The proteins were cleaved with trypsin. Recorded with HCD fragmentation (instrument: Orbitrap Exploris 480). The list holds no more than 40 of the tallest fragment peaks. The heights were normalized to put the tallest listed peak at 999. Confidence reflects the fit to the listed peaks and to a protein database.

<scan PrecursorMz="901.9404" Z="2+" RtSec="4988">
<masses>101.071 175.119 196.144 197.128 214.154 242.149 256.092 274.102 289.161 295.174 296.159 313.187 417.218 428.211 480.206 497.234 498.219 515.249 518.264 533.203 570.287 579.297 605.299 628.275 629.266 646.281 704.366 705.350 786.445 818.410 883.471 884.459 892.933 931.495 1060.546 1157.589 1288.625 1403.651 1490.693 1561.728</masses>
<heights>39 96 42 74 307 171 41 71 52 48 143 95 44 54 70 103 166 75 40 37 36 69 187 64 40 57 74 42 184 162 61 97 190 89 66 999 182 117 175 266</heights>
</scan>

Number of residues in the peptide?
Length: 18 residues.

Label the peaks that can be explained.
y1 (175.119); y3 (289.161); y5 (417.218); y6 (518.264); y7 (605.299); y8 (704.366); y9 (818.410); y10 (931.495); y11 (1060.546); y12 (1157.589); y12 2+ (579.297); y13 (1288.625); y14 (1403.651); y15 (1490.693); y16 (1561.728); b2 (242.149); b3 (313.187); b5 (515.249); b6 (646.281); y12-H2O 2+ (570.287); b3-H2O (295.174); b3-NH3 (296.159); b5-H2O (497.234); b5-NH3 (498.219); b6-H2O (628.275); b6-NH3 (629.266); a1 (101.071); a2 (214.154); precursor-H2O 2+ (892.933); int. ASD-H2O (256.092); int. ASD (274.102)

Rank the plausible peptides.
QIASDMPELNVSTGAGGR
Est. probability: 99%

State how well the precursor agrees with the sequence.
The calculated m/z comes out at 901.9387, for an error of +1.9 ppm.

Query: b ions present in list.
b2, b3, b5 and b6.